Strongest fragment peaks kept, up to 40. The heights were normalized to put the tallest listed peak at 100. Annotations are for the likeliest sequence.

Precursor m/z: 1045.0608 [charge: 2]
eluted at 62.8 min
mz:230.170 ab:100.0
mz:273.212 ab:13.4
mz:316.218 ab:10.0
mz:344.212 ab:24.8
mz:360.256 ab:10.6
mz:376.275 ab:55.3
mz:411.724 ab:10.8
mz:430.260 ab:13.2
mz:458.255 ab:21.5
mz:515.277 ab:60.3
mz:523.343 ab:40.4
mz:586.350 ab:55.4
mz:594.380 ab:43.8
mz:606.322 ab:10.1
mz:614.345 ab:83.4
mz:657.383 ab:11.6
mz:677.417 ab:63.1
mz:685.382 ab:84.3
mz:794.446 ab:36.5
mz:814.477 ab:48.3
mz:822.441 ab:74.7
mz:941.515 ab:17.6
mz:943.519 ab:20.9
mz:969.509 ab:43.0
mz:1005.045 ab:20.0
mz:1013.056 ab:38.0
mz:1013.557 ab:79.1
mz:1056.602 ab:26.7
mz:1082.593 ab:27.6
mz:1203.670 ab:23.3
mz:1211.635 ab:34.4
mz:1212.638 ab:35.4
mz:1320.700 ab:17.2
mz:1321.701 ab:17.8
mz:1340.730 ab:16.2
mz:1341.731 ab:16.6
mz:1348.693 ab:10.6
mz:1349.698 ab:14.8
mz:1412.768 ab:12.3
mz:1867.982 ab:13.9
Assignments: 230.170: tag ion | 685.382: b5 | 614.345: b4 | 1013.557: prec-CH4SO²⁺ M+1 | 822.441: b6 | 677.417: y4-CH4SO | 515.277: b3 | 586.350: a4 | 376.275: y1 | 814.477: y5-CH4SO | 594.380: y3 | 969.509: b7 | 523.343: y2 | 1013.056: prec-CH4SO²⁺ | 794.446: a6 | 1212.638: b9 M+1 | 1211.635: b9 | 1082.593: b8 | 1056.602: y7-CH4SO | 344.212: b1 | 1203.670: y8-CH4SO | 458.255: b2 | 943.519: y6-CH4SO | 1321.701: a10 M+1 | 941.515: a7 | 1320.700: a10 | 1341.731: y9-CH4SO M+1 | 1340.730: y9-CH4SO | 1349.698: b10 M+1 | 430.260: a2 | 657.383: a5 | 1348.693: b10 | 606.322: b9²⁺ | 316.218: a1
Top candidate: (tmt)-NNGVAHFLEHM(ox)AFK(tmt) (confidence 99%)
Mods: a TMT 6/10/11-plex tag on the N-terminus, oxidation on M11 and a TMT 6/10/11-plex tag on K14; Elemental formula: C89[13C]8H147N23[15N]2O24S; Calculated mass: 2088.0981 Da; Explained intensity: 94%; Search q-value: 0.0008; Protein: Mitochondrial-processing peptidase subunit beta (UQCR-C1, Q9VFF0); Location: 79-92; Observed mass: 2088.107 Da; Stretches of unproven order: none

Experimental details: The sample material stems from Drosophila melanogaster. Conditions of this sample: run type: fraction series; strain: w1118; material: thorax (skeletal muscle), male; mixed conditions: age 1 week and 8 weeks; fraction: 8. The proteins had been digested by trypsin. The fragmentation method was HCD, and the measurements were made on Orbitrap Fusion.